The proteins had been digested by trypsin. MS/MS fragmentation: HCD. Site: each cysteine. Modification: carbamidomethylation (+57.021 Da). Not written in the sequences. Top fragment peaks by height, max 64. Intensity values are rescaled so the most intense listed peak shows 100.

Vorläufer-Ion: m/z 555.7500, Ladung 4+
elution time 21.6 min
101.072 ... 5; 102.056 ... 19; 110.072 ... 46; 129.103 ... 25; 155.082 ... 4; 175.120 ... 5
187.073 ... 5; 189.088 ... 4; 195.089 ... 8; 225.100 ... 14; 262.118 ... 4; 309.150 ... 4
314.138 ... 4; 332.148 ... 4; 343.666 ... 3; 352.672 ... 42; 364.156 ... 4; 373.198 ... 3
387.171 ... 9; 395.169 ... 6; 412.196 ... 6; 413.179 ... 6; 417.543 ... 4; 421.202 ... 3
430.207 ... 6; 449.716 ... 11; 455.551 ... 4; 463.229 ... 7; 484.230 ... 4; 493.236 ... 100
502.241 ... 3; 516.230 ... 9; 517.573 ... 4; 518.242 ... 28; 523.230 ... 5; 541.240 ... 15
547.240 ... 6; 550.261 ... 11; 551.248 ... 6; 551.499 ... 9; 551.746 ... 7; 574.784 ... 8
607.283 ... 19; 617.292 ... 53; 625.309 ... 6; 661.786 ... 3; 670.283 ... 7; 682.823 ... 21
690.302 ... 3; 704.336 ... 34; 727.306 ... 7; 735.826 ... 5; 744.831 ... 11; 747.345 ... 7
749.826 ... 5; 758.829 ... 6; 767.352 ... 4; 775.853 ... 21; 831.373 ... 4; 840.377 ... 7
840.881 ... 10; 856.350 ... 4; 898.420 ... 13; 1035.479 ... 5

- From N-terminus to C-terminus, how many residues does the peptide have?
  Residues: 22.

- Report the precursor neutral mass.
  Neutral mass = 4 × (m/z − 1.00728) = 2218.971 Da.

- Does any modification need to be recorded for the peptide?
  Yes. To report: deamidation on Q8.

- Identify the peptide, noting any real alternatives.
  {"HSTSQEGQ[Deamidated]DTIHGHPGSSSGGR": 0.99}

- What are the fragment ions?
  - imm. Q, 101.072
- imm. E, 102.056
- imm. H, 110.072
- int PG, 155.082
- y1+, 175.120
- int EG, 187.073
- int ST, 189.088
- int HG, 195.089
- b2+, 225.100
- b5-H2O++, 262.118
- int HGH, 332.148
- y8-H2O++, 343.666
- y8++, 352.672
- b7++, 364.156
- b4-H2O+, 395.169
- y9-H2O++, 412.196
- b4+, 413.179
- y9++, 421.202
- y10++, 449.716
- y14+++, 455.551
- y5+, 463.229
- y16+++, 517.573
- y11++, 518.242
- b5-H2O+, 523.230
- b5+, 541.240
- y6+, 550.261
- precursor-H2O++++, 551.248
- precursor-NH3++++, 551.499
- precursor-NH3++++ isotope, 551.746
- y12++, 574.784
- y7+, 607.283
- y13++, 625.309
- b12++, 661.786
- b6+, 670.283
- y14++, 682.823
- b13++, 690.302
- y8+, 704.336
- b7+, 727.306
- y15++, 747.345
- b14-H2O++, 749.826
- b14++, 758.829
- y16++, 775.853
- y17-H2O++, 831.373
- y17++, 840.377
- y17++ isotope, 840.881
- b8+, 856.350
- y10+, 898.420
- y11+, 1035.479

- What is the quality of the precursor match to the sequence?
  Calc. m/z 555.7470, error +5.5 ppm.